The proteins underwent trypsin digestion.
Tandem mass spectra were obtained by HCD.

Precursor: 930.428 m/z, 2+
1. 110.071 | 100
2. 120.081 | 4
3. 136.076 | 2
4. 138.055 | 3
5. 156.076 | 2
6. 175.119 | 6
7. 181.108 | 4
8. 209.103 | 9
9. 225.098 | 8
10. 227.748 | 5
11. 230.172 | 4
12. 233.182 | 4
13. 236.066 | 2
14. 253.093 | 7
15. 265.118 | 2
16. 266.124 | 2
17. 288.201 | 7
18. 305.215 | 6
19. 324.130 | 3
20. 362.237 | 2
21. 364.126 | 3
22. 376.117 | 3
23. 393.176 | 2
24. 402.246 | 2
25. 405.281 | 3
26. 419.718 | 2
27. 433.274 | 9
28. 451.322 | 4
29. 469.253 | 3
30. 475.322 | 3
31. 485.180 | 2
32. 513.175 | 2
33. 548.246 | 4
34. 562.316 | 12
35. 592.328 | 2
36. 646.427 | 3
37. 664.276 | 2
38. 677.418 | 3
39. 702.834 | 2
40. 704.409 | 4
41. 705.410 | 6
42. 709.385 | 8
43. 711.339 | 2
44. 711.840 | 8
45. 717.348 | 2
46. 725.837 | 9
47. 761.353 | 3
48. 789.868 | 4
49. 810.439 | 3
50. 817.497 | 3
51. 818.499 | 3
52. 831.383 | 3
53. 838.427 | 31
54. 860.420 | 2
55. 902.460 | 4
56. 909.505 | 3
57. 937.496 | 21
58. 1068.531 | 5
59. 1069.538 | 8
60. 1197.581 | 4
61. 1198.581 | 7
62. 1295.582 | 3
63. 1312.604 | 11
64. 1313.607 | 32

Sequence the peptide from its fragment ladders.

Given a precursor m/z of 930.428 and a charge of 2+, the neutral mass equals 1858.841 Da.

The b ions, taken from the N-terminus, build up from a proton (1.007):
b1 433.274: +432.267 = Q with the terminal +304.21
b2 562.316: +129.042 = E
b3 709.385: +147.069 = F
b4 838.427: +129.042 = E
b5 937.496: +99.069 = V
b6 1068.531: +131.035 = M
b7 1197.581: +129.050 = E
b8 1312.604: +115.023 = D
From the last b ion to the whole peptide (MH+, less water): 529.23 = a gap, not read here

The steps fix [+304.2071]-QEFEVMED[gap 529.23], where a mass stands for residues that they leave open.

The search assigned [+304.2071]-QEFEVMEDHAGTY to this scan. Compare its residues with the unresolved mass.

529.23 Da is HAGTY, whose residues add up to 529.228.
Calculated mass 1858.837 Da; observed 1858.841 Da.

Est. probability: 99%
Ions assigned:
110.07 Imm-H
120.08 Imm-F
136.08 Imm-Y
181.11 internal-HA-CO
209.10 internal-HA
225.10 internal-DH-CO
253.09 internal-DH
265.12 y2-H2O
266.12 internal-HAG
305.22 tag ion
324.13 internal-DHA
376.12 internal-MED
393.18 y4-H2O
405.28 a1
433.27 b1
513.18 internal-MEDH
548.25 y5
562.32 b2
709.39 b3
831.38 b12-NH3++
838.43 b4
909.51 a5
937.50 b5
1068.53 b6
1197.58 b7
1295.58 b8-NH3
1312.60 b8